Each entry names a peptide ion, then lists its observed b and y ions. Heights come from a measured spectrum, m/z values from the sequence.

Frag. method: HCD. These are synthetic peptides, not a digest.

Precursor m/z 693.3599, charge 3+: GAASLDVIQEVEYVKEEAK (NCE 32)
129.066[85] (b2)
147.113[28] (y1)
200.103[62] (b3)
218.150[43] (y2)
287.135[34] (b4)
347.193[14] (y3)
400.219[11] (b5)
476.235[23] (y4)
498.256[7] (y8 2+)
515.246[6] (b6)
604.330[45] (y5)
676.341[61] (y11 2+)
703.398[22] (y6)
732.883[100] (y12 2+)
782.417[54] (y13 2+)
839.930[94] (y14 2+)
866.462[47] (y7)
896.472[61] (y15 2+)
939.988[61] (y16 2+)
966.483[9] (b18 2+)
975.507[25] (y17 2+)
995.504[73] (y8)
1094.573[67] (y9)
1223.615[66] (y10)
1351.674[64] (y11)
1464.758[24] (y12)

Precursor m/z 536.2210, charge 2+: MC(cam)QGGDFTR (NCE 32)
175.119[9] (y1)
276.167[7] (y2)
292.078[48] (b2)
326.656[1] (y6 2+)
390.685[1] (y7 2+)
420.137[4] (b3)
423.235[26] (y3)
470.701[26] (y8 2+)
477.158[1] (b4)
538.262[5] (y4)
595.283[15] (y5)
649.207[1] (b6)
652.305[100] (y6)
780.363[95] (y7)
940.394[24] (y8)

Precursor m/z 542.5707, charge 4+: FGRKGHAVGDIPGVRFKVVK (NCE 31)
147.113[53] (y1)
173.128[1] (y3 2+)
205.097[2] (b2)
246.181[24] (y2)
304.172[1] (b9 3+)
342.190[76] (b6 2+)
345.250[4] (y3)
361.198[3] (b3)
377.709[100] (b7 2+)
427.243[76] (b8 2+)
455.754[8] (b9 2+)
471.957[1] (y13 3+)
473.345[1] (y4)
489.293[4] (b4)
513.267[81] (b10 2+)
515.332[26] (y9 2+)
516.623[2] (b15 3+)
541.323[5] (y15 3+)
546.315[5] (b5)
560.330[2] (y16 3+)
569.809[55] (b11 2+)
571.874[47] (y10 2+)
603.028[2] (y17 3+)
608.344[17] (b17 3+)
618.336[2] (b12 2+)
629.388[5] (y11 2+)
641.367[25] (b18 3+)
646.847[3] (b13 2+)
657.898[53] (y12 2+)
674.069[3] (y19 3+)
674.390[30] (b19 3+)
683.374[14] (b6)
696.381[1] (b14 2+)
707.432[31] (y13 2+)
742.951[18] (y14 2+)
754.411[4] (b7)
912.013[6] (b17 2+)
932.604[1] (y8)
961.547[4] (b18 2+)
1025.528[6] (b10)
1029.657[10] (y9)
1138.612[3] (b11)
1314.789[1] (y12)

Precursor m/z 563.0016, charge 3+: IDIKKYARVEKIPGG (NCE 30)
229.118[16] (b2)
230.114[100] (y3)
342.202[2] (b3)
343.198[4] (y4)
428.256[1] (y8 2+)
463.775[2] (y9 2+)
470.297[2] (b4)
471.293[1] (y5)
494.801[4] (b8 2+)
544.335[4] (b9 2+)
545.306[12] (y10 2+)
598.392[1] (b5)
600.335[1] (y6)
608.856[3] (b10 2+)
609.354[39] (y11 2+)
672.904[31] (b11 2+)
673.401[49] (y12 2+)
729.446[50] (b12 2+)
729.943[52] (y13 2+)
787.457[13] (y14 2+)
855.505[1] (y8)
988.594[6] (b8)
1089.605[1] (y10)
1216.705[1] (b10)
1217.700[1] (y11)
1344.800[2] (b11)
1345.795[2] (y12)

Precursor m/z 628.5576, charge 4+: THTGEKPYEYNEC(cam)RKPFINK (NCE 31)
147.113[12] (y1)
239.114[100] (b2)
261.156[17] (y2)
261.158[17] (y4 2+)
327.664[1] (b6 2+)
340.162[12] (b3)
374.240[2] (y3)
376.190[4] (b7 2+)
397.183[2] (b4)
457.722[3] (b8 2+)
490.250[1] (y11 3+)
522.243[3] (b9 2+)
526.226[11] (b5)
531.797[20] (y8 2+)
618.361[3] (y5)
619.970[27] (y14 3+)
631.956[2] (b15 3+)
653.340[4] (y10 2+)
654.321[11] (b6)
662.668[7] (y15 3+)
713.330[8] (b17 3+)
724.690[14] (y17 3+)
734.872[12] (y11 2+)
751.025[4] (b18 3+)
758.372[98] (y18 3+)
789.039[4] (b19 3+)
799.393[16] (y12 2+)
880.925[12] (y13 2+)
929.451[32] (y14 2+)
993.499[3] (y15 2+)

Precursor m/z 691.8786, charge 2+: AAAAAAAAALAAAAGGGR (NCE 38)
143.081[35] (b2)
175.119[100] (y1)
214.119[100] (b3)
232.140[5] (y2)
285.156[84] (b4)
346.183[14] (y4)
356.193[93] (b5)
417.220[20] (y5)
427.230[66] (b6)
488.258[19] (y6)
498.267[46] (b7)
559.295[37] (y7)
569.304[32] (b8)
630.332[58] (y8)
640.341[9] (b9)
743.416[46] (y9)
814.453[70] (y10)
885.490[84] (y11)
956.527[69] (y12)
1027.564[56] (y13)
1098.601[32] (y14)

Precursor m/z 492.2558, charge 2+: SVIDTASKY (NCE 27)
182.081[29] (y1)
187.108[47] (b2)
300.192[4] (b3)
310.176[12] (y2)
397.208[11] (y3)
399.206[9] (y7 2+)
415.219[3] (b4)
468.245[7] (y4)
569.293[23] (y5)
674.336[2] (b7)
684.320[53] (y6)
797.404[100] (y7)

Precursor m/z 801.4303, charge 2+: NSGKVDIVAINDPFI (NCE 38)
202.082[19] (b2)
259.104[8] (b3)
279.170[63] (y2)
376.223[100] (y3)
387.199[17] (b4)
407.227[5] (b8 2+)
442.745[6] (b9 2+)
486.267[35] (b5)
491.250[11] (y4)
601.294[38] (b6)
714.378[46] (b7)
813.446[35] (b8)
884.484[48] (b9)
997.568[8] (b10)
1226.638[9] (b12)